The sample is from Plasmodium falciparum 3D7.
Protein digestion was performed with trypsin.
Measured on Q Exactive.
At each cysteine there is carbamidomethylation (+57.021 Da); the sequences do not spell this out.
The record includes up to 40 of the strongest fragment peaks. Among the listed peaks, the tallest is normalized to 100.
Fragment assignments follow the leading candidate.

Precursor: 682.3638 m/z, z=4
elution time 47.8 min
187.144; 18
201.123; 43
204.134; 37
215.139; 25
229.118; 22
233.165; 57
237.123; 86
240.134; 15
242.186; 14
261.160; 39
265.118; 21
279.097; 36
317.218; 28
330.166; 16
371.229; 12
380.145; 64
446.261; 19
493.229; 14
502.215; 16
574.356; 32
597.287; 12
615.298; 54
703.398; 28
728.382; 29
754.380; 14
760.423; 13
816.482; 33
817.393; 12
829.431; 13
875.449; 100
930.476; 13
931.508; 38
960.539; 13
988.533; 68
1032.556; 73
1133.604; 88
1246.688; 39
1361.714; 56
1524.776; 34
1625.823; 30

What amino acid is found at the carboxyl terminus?
K (lysine).

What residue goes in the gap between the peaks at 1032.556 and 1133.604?
The separation is 101.048, consistent with threonine (T) at residue mass 101.048.

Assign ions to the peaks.
| m/z | ion |
|---|---|
| 204.134 | y2 |
| 317.218 | y3 |
| 446.261 | y4 |
| 574.356 | y5 |
| 703.398 | y6 |
| 816.482 | y7 |
| 931.508 | y8 |
| 1032.556 | y9 |
| 1133.604 | y10 |
| 1246.688 | y11 |
| 1361.714 | y12 |
| 1524.776 | y13 |
| 1625.823 | y14 |
| 261.160 | b2 |
| 760.423 | b6 |
| 875.449 | b7 |
| 988.533 | b8 |
| 754.380 | y13-17^2 |
| 233.165 | a2 |
| 960.539 | a8 |
| 187.144 | internal LT-28 |
| 201.123 | internal DI-28 |
| 215.139 | internal LT |
| 229.118 | internal DI |
| 237.123 | internal TY-28 |
| 242.186 | internal LK |
| 265.118 | internal TY |
| 279.097 | internal YD |
| 330.166 | internal DLT |
| 371.229 | internal LKE |
| 380.145 | internal TYD |
| 493.229 | internal LTYD |
| 502.215 | internal KEED |

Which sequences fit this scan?
1. LFLKEEDILTYDLTTDLEKELGK - confident, 99%

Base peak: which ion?
The signal at m/z 875.449 is annotated b7: the first 7 residues (LFLKEED), charge 1+.

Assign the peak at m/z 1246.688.
m/z 1246.688 is assigned as y11, that is, the last 11 residues (LTTDLEKELGK), charge 1+.

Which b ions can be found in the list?
b2, b6, b7 and b8.